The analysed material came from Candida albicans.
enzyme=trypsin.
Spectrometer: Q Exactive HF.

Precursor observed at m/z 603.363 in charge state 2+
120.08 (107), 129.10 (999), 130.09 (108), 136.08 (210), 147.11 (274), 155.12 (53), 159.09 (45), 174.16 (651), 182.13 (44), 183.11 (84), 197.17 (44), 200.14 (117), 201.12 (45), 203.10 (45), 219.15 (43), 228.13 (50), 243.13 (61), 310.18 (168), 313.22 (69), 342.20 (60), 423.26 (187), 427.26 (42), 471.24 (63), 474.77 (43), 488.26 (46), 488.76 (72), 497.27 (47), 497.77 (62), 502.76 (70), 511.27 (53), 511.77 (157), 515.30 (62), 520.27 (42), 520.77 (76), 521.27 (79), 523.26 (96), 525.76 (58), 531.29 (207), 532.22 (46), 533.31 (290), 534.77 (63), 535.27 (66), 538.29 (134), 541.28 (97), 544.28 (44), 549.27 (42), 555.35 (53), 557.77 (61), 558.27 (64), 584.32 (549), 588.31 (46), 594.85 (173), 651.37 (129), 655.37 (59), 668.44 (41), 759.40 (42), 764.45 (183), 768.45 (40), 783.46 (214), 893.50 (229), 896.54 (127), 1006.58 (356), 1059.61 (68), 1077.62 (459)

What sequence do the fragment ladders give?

The precursor is at m/z 603.363, its charge is 2+, and its neutral mass is 1204.711 Da.

The y series is read from the C-terminus and starts from water plus a proton (19.018):
y1 147.11: +128.09 = K
y2 310.18: +163.07 = Y
y3 423.26: +113.08 = L/I
y4 538.29: +115.03 = D
y5 651.37: +113.08 = L/I
y6 764.45: +113.08 = L/I
y7 893.50: +129.05 = E
y8 1006.58: +113.08 = L/I
y9 1077.62: +71.04 = A
The gap from the last y ion to the whole peptide (MH+) is 128.10, which corresponds to K

With a proton (1.007) as the starting point, the b ladder from the N-terminus reads:
b2 200.14: +199.13 = a gap, perhaps A + K
b3 313.22: +113.08 = L/I
b5 555.35: +242.13 = a gap, perhaps E + L/I, or K + N
b6 668.44: +113.09 = L/I
b7 783.46: +115.02 = D
b8 896.54: +113.08 = L/I
b9 1059.61: +163.07 = Y
From the last b ion up to MH+ less water: 128.10 = K

The matching peptide is KALELIDLYK; 1204.707 Da is its calculated mass. These steps cannot tell L from I.

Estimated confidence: almost certain
Marked peaks: 129.10 (y1-18); 1077.62 (y9); 1006.58 (y8); 147.11 (y1); 893.50 (y7); 783.46 (b7); 136.08 (imm Y); 423.26 (y3); 764.45 (y6); 594.85 (prec-17^2); 310.18 (y2); 538.29 (y4); 651.37 (y5); 896.54 (b8); 200.14 (b2); 130.09 (y1-17); 183.11 (b2-17); 313.22 (b3); 1059.61 (b9); 471.24 (int(ELID)); 243.13 (int(LE)); 342.20 (int(LID)); 555.35 (b5); 182.13 (b2-18); 427.26 (int(ALEL)); 520.27 (y4-18); 668.44 (b6)